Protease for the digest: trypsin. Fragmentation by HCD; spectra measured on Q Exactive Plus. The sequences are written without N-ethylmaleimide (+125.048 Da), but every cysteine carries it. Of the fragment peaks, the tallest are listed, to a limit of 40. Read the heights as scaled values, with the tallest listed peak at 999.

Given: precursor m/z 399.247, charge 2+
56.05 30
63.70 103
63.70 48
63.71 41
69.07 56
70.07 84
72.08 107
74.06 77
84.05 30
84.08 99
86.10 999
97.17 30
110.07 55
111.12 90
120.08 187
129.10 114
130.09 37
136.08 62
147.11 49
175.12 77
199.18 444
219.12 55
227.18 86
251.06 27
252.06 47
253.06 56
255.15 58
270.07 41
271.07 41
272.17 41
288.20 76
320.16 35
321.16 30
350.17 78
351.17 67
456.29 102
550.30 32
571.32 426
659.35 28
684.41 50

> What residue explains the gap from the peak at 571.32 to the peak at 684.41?
The residue mass of leucine or isoleucine (L/I) is 113.08, which matches the gap of 113.09.

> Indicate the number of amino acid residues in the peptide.
7 residues in total.

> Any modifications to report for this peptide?
No modification to report.

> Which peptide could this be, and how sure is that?
* LLDALPR [strong]

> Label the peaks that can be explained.
175.12: y1, 272.17: y2, 456.29: y4, 571.32: y5, 684.41: y6, 227.18: b2, 255.15: y2-NH3, 199.18: a2, 70.07: imm. P, 86.10: imm. L/I

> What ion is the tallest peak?
m/z 86.10 is assigned as imm. L/I, that is, the immonium ion of leucine or isoleucine.

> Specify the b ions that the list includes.
b2.

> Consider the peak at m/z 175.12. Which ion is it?
Identity of m/z 175.12: y1 - the last residue (R), charge 1+.

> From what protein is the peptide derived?
Protein artichoke (atk, Q9VPF0), residues 353 to 359 (other genes whose proteins hold it: 1).